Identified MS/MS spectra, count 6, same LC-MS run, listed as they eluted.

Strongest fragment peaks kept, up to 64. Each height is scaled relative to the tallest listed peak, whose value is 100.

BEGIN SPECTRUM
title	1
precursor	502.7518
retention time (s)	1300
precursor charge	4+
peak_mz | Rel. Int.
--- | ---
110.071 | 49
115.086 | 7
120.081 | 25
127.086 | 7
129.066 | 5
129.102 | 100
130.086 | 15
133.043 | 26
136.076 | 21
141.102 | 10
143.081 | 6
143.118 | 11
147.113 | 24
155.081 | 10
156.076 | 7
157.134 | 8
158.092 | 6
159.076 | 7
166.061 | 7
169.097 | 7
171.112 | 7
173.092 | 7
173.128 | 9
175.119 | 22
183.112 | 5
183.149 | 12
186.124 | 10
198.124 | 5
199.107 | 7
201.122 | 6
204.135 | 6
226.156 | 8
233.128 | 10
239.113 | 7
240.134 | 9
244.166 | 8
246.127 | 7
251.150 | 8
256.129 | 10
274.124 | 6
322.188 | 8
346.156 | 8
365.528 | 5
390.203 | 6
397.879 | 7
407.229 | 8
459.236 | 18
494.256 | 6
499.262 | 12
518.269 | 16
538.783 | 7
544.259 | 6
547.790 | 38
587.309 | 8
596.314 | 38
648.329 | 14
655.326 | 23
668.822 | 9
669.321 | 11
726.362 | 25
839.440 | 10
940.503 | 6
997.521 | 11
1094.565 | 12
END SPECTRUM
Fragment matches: 175.119 = y1, 390.203 = y3, 518.269 = y4, 655.326 = y5, 726.362 = y6, 839.440 = y7, 940.503 = y8, 997.521 = y9, 499.262 = y9++, 1094.565 = y10, 547.790 = y10++, 365.528 = y10+++, 596.314 = y11++, 397.879 = y11+++, 186.124 = b2, 346.156 = b3, 459.236 = b4, 158.092 = y1-NH3, 538.783 = y10-H2O++, 587.309 = y11-H2O++, 169.097 = b2-NH3, 668.822 = b13-NH3++, 127.086 = int. PG-CO, 155.081 = int. PG, 159.076 = int. GT, 171.112 = int. PT-CO, 199.107 = int. PT, 246.127 = int. C[Carbamidomethyl]L-CO, 256.129 = int. PGT, 274.124 = int. C[Carbamidomethyl]L, 322.188 = int. LAH, 110.071 = Imm-H, 133.043 = Imm-C(cam), 669.321 = b13-NH3++ iso1
Putative peptide: GKC[Carbamidomethyl]LPTC[Carbamidomethyl]PPGTLAHQNTR [99%]

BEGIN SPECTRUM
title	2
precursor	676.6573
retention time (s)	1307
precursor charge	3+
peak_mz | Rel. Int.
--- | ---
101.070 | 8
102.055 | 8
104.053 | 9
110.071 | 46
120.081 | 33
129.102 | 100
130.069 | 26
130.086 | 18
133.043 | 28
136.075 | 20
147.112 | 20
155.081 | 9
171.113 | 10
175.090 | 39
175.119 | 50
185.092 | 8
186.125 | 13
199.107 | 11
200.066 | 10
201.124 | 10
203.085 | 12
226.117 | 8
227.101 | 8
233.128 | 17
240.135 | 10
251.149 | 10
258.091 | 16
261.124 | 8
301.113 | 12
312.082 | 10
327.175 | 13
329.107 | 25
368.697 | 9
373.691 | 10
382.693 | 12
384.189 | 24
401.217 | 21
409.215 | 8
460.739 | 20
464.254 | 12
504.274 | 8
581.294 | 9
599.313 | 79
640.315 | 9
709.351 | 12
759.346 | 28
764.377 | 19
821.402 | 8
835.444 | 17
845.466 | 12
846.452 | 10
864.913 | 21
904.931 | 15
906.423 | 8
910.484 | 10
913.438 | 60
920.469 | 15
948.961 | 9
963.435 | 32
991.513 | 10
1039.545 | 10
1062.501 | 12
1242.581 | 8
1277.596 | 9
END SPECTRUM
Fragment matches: 175.119 = y1, 401.217 = y3, 599.313 = y5, 759.346 = y6, 906.423 = y7, 963.435 = y8, 1062.501 = y9, 1277.596 = y11, 821.402 = y14++, 864.913 = y15++, 913.438 = y16++, 948.961 = y17++, 203.085 = b2, 384.189 = y3-NH3, 581.294 = y5-H2O, 904.931 = y16-NH3++, 175.090 = a2, 171.113 = int. PT-CO, 185.092 = int. PS, 199.107 = int. PT, 227.101 = int. PE, 258.091 = int. C[Carbamidomethyl]P, 101.070 = Imm-Q, 102.055 = Imm-E, 104.053 = Imm-M, 110.071 = Imm-H, 120.081 = Imm-F, 133.043 = Imm-C(cam)
Putative peptide: MAPSHRASQVGFC[Carbamidomethyl]PTPER [99%]

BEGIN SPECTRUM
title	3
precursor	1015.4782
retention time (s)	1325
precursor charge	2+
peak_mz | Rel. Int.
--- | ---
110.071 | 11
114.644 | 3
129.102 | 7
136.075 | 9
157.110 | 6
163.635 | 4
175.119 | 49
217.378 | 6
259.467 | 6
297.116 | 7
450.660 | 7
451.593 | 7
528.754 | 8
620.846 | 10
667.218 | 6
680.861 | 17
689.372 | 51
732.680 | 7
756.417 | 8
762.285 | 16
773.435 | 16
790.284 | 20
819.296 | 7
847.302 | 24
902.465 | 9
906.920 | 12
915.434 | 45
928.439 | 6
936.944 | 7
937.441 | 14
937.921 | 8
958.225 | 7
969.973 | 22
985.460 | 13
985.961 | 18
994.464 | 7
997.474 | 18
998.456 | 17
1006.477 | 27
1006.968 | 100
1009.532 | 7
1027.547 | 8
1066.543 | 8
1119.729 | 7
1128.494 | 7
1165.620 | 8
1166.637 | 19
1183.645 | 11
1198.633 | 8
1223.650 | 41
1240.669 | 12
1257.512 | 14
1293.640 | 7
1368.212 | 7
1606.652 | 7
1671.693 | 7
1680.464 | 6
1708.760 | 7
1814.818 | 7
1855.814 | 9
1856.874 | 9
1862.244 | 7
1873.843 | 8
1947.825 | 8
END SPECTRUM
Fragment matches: 175.119 = y1, 773.435 = y7, 902.465 = y8, 1183.645 = y11, 1240.669 = y12, 620.846 = y12++, 689.372 = y13++, 915.434 = y16++, 790.284 = b6, 847.302 = b7, 1128.494 = b10, 1257.512 = b11, 1855.814 = b17, 928.439 = b17++, 157.110 = y1-H2O, 756.417 = y7-NH3, 1165.620 = y11-H2O, 1166.637 = y11-NH3, 1223.650 = y12-NH3, 680.861 = y13-NH3++, 906.920 = y16-NH3++, 762.285 = a6, 1006.477 = parent-H2O++, 1006.968 = parent-NH3++, 110.071 = Imm-H, 136.075 = Imm-Y
Putative peptide: AEYC[Carbamidomethyl]EHGPALEQGVASRR [90%]

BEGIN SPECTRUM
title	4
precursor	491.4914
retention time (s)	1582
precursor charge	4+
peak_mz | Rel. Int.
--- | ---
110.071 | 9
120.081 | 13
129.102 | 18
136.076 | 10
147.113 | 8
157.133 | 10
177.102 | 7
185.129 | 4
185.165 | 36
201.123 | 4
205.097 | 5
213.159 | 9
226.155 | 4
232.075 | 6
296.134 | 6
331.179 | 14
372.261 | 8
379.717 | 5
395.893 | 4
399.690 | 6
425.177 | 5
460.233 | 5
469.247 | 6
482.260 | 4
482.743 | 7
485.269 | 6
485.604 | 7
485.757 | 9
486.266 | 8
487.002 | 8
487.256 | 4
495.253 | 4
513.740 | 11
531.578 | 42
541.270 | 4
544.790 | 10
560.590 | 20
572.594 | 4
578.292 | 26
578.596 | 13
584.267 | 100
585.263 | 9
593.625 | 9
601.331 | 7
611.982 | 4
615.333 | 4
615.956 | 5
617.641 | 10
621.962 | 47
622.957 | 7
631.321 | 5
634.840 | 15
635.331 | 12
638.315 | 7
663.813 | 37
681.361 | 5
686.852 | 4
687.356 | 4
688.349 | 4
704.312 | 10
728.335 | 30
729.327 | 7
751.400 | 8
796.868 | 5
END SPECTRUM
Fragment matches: 331.179 = y5++, 513.740 = y8++, 663.813 = y12++, 728.335 = y13++, 796.868 = y14++, 531.578 = y14+++, 560.590 = y15+++, 584.267 = y16+++, 621.962 = y17+++, 213.159 = b2, 460.233 = b10-H2O++, 185.165 = a2, 157.133 = int. IA-CO, 185.129 = int. IA, 296.134 = int. ASH, 425.177 = int. ASHE, 110.071 = Imm-H, 136.076 = Imm-Y
Putative peptide: VIASHEGGSVYSDWSRGR [90%]

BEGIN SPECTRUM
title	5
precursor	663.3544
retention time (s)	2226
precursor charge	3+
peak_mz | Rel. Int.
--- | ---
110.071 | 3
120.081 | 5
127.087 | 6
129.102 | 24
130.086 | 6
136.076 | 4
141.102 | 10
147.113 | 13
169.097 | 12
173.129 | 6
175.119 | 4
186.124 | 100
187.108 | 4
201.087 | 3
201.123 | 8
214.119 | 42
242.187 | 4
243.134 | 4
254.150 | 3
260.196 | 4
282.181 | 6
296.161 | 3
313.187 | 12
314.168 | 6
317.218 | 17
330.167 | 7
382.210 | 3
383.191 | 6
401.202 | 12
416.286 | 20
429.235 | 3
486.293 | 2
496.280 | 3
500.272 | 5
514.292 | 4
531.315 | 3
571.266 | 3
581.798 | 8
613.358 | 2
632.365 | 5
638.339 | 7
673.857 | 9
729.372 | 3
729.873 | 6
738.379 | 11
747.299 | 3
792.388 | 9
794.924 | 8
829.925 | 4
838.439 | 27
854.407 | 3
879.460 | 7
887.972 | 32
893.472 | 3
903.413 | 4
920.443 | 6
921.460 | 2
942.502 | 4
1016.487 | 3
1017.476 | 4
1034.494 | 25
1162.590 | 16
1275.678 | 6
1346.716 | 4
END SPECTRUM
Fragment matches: 147.113 = y1, 260.196 = y2, 317.218 = y3, 416.286 = y4, 531.315 = y5, 632.365 = y6, 792.388 = y7, 920.443 = y8, 1034.494 = y9, 1162.590 = y10, 581.798 = y10++, 1275.678 = y11, 638.339 = y11++, 1346.716 = y12, 673.857 = y12++, 738.379 = y13++, 794.924 = y14++, 838.439 = y15++, 887.972 = y16++, 214.119 = b2, 313.187 = b3, 729.372 = b13++, 129.102 = y1-H2O, 130.086 = y1-NH3, 242.187 = y2-H2O, 514.292 = y5-NH3, 903.413 = y8-NH3, 1016.487 = y9-H2O, 1017.476 = y9-NH3, 729.873 = y13-NH3++, 829.925 = y15-NH3++, 879.460 = y16-NH3++, 296.161 = b3-NH3, 382.210 = b4-H2O, 383.191 = b4-NH3, 496.280 = b5-NH3, 186.124 = a2, 169.097 = int. VS-H2O, 173.129 = int. SL-CO, 187.108 = int. VS, 201.087 = int. EA, 201.123 = int. SL, 243.134 = int. LE, 330.167 = int. SLE, 401.202 = int. SLEA, 429.235 = int. VSLE
Putative peptide: NVVSLEALKNQC[Carbamidomethyl]TDVGIK [99%]

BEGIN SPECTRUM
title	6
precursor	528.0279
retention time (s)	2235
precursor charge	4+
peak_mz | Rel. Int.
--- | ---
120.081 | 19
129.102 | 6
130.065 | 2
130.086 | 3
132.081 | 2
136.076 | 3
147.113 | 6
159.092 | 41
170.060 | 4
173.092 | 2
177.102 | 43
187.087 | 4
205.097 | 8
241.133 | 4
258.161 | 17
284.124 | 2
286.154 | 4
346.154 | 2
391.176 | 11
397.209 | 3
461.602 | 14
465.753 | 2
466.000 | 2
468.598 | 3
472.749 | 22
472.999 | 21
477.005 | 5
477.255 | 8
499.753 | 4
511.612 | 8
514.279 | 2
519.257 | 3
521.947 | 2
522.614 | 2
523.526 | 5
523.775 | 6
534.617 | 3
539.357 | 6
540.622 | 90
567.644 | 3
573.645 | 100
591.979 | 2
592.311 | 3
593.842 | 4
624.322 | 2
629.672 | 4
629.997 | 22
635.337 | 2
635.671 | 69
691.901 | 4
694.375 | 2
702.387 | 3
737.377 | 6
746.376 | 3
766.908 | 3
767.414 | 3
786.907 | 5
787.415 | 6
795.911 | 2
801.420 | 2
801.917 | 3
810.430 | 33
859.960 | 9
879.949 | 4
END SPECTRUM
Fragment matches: 147.113 = y1, 702.387 = y12++, 468.598 = y12+++, 766.908 = y13++, 511.612 = y13+++, 810.430 = y14++, 540.622 = y14+++, 859.960 = y15++, 573.645 = y15+++, 635.671 = y16+++, 477.005 = y16++++, 205.097 = b2, 391.176 = b3, 129.102 = y1-H2O, 130.086 = y1-NH3, 173.092 = y3-H2O++, 801.420 = y14-H2O++, 801.917 = y14-NH3++, 187.087 = b2-H2O, 177.102 = a2, 523.526 = parent-H2O++++, 523.775 = parent-NH3++++, 258.161 = int. WV-CO, 286.154 = int. WV, 120.081 = Imm-F, 136.076 = Imm-Y, 159.092 = Imm-W, 477.255 = y16++++ iso1, 767.414 = y13++ iso1
Putative peptide: GFWVSEQYGRLRPGLSEK [90%]

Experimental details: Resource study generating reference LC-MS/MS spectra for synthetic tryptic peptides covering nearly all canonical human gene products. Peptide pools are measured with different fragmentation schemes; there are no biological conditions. Sample conditions: run type: standard. The data were collected using HCD fragmentation. No biological sample was used; the peptides were synthesised.